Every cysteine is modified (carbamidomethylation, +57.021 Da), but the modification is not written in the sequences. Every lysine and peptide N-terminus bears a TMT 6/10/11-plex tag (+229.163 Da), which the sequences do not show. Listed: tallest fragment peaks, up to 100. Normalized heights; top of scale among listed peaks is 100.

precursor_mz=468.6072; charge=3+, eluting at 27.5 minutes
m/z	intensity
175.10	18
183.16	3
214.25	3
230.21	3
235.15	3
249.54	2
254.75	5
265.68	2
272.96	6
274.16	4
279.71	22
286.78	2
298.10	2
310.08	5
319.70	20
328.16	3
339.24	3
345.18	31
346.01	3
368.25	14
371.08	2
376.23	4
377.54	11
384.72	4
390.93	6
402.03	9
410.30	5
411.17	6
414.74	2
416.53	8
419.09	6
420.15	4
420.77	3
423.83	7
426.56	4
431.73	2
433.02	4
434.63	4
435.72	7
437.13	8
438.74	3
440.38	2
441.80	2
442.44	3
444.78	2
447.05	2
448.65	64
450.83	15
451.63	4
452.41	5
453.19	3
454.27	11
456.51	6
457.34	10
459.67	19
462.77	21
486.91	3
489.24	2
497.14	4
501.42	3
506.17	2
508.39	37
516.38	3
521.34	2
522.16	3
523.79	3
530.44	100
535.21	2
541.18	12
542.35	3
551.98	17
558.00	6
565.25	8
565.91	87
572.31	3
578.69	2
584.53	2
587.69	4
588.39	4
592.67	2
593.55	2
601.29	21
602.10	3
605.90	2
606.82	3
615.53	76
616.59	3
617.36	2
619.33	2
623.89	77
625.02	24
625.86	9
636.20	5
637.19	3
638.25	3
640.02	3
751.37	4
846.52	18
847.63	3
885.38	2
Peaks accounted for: y9^2+ (530.44), b8^2+ (565.91), b9^2+ (615.53), b6^2+ (448.65), y4 (508.39), b1 (345.18), b3^2+ (279.71), p-H2O^3+ (462.77), y7 (846.52), y1 (175.10), b8^3+ (377.54), y3 (411.17), y7 M+1 (847.63)
Best hit: DGRPLQPHVR
Estimated probability: 99%
Modifications: only the fixed ones
Elemental formula: C58[13C]4H103N20[15N]O16
Precursor mass error: +0.1 ppm
Explained intensity: 49%
Bond coverage: 6 of 9
From protein: Echinoderm microtubule-associated protein-like 4 (EML4, Q9HC35)
Protein positions: 335-344
Species: Homo sapiens
Order not fixed by the main ion series: G2-R3, P4-Q6

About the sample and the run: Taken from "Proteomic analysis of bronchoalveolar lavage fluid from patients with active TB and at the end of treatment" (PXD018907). Sample: Homo sapiens. The proteins underwent trypsin digestion. The peptide ions were fragmented by CID; the mass spectrometer was Orbitrap Fusion Lumos. The fragment scans are low resolution (about ±0.5 m/z).